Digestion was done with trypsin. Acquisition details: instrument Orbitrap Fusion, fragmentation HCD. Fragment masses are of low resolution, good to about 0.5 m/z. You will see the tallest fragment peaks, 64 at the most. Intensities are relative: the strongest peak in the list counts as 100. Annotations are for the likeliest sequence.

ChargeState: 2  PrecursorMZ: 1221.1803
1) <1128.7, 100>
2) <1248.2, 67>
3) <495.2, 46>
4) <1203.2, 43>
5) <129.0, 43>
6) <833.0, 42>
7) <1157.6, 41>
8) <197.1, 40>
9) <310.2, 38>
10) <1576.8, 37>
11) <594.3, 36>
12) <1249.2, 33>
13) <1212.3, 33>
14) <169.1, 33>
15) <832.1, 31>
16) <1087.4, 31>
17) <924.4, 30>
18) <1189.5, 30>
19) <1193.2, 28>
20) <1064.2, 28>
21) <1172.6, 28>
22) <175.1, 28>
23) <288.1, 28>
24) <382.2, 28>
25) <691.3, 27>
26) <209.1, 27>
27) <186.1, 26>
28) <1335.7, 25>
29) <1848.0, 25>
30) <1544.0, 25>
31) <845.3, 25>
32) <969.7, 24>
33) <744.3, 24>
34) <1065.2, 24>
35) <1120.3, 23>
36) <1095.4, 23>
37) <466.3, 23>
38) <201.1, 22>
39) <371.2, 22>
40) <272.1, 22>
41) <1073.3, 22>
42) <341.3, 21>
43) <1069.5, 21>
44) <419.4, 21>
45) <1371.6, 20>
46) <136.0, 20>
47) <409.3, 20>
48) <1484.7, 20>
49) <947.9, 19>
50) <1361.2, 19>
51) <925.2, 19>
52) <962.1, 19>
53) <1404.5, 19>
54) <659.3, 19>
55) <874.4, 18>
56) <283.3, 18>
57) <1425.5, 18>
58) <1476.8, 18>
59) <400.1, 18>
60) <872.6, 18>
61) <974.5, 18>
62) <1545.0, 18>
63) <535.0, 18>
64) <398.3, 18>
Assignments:
129.0	y1-H2O
169.1	b2-NH3
186.1	b2
382.2	b4
495.2	b5
594.3	b6
691.3	y6
924.4	y17 2+
974.5	y18 2+
1128.7	y21 2+
1212.3	prec-H2O 2+
1576.8	y14
1848.0	y17
Peptide: GQPVLVGTISIEKSELVSNELTK [fairly high, 90%]
Formula: C107H185N27O37
Monoisotopic mass: 2440.3425 Da
Precursor mass error: +1.5 ppm
Share of listed intensity explained: 27%
Bond coverage: 6 of 22
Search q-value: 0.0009